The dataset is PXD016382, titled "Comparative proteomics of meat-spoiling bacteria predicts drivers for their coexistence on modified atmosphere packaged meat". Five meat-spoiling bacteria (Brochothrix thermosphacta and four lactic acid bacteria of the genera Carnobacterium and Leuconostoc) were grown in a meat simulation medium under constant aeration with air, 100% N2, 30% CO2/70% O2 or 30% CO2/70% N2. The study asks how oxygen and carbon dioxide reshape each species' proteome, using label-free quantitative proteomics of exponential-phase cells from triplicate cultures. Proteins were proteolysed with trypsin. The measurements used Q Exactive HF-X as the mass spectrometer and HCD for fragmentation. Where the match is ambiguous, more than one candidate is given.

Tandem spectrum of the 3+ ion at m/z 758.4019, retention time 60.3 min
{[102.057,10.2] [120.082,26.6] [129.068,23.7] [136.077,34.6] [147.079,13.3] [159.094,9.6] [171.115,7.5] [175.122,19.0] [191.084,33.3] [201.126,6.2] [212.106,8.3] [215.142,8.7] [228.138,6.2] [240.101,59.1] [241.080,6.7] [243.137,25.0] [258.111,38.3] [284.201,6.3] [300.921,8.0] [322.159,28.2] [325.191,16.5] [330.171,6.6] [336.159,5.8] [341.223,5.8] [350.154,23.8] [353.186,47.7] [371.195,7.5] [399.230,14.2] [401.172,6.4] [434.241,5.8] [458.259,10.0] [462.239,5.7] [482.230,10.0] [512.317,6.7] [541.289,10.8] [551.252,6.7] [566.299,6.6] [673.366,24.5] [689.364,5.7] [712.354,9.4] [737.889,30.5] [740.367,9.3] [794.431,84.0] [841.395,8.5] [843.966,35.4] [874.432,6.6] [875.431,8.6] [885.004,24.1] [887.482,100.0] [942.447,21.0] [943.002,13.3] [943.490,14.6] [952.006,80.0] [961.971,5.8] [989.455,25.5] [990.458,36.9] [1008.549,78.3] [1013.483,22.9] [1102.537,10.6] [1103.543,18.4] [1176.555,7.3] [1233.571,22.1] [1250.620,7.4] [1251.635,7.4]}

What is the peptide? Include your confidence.
EQLESVLETLTDREENVLR
P(correct): 99%
Other candidates: n/a

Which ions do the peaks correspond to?
175.122: y1 | 458.259: y7++ | 566.299: y9++ | 673.366: y11++ | 737.889: y12++ | 794.431: y13++ | 843.966: y14++ | 887.482: y15++ | 952.006: y16++ | 1008.549: y17++ | 258.111: b2 | 371.195: b3 | 943.002: y16-H2O++ | 943.490: y16-NH3++ | 240.101: b2-H2O | 353.186: b3-H2O | 482.230: b4-H2O | 102.057: a1 | 215.142: internal TL | 243.137: internal LE | 330.171: internal LES
Looks chimeric with: GLIGYATEFMSATR, charge 2, m/z 758.89; its peaks: 171.115: b2 | 284.201: b3 | 341.223: b4 | 434.241: y4 | 712.354: y6 | 841.395: y7 | 942.447: y8 | 1013.483: y9 | 1176.555: y10 | 1233.571: y11